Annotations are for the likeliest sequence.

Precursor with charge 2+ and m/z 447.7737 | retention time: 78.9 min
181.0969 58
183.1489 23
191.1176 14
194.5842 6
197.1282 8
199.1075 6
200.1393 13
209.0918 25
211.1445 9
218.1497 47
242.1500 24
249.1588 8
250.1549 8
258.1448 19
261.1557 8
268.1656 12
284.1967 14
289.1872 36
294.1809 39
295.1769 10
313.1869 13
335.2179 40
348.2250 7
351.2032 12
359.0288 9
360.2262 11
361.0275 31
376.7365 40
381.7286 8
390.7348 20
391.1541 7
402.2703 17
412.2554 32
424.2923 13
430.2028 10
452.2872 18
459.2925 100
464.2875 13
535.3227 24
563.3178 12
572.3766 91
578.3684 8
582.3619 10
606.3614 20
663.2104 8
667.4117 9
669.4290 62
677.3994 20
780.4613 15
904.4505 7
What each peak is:
218.1497,y2
289.1872,y3
402.2703,y4
459.2925,y5
572.3766,y6
669.4290,y7
335.2179,y7²⁺
376.7365,y8²⁺
412.2554,y9²⁺
606.3614,b7
677.3994,b8
200.1393,y2-H2O
578.3684,a7
181.0969,int. T(-18.01)P
183.1489,int. PL-CO
211.1445,int. PL
242.1500,int. GLA
268.1656,int. PLG
284.1967,int. LGL
294.1809,int. T(-18.01)PL
313.1869,int. GLAA
351.2032,int. T(-18.01)PLG
452.2872,int. PLGLA
Sequence: AAT(-18.01)PLGLAAK
Estimated probability: 90%
PTMs: dehydration on T3 | Molecular formula: C41H71N11O11 | Intensity explained: 69% | Cleavages seen: 8 of 9 | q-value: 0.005 | Observed mass: 893.533 Da

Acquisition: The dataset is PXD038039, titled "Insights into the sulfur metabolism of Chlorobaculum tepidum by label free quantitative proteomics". This one is from Chlorobaculum tepidum TLS. Sample conditions: material: whole cell lysate; time: 20 hours post incubation. Cleavage enzyme: trypsin. Which fragmentation method? HCD.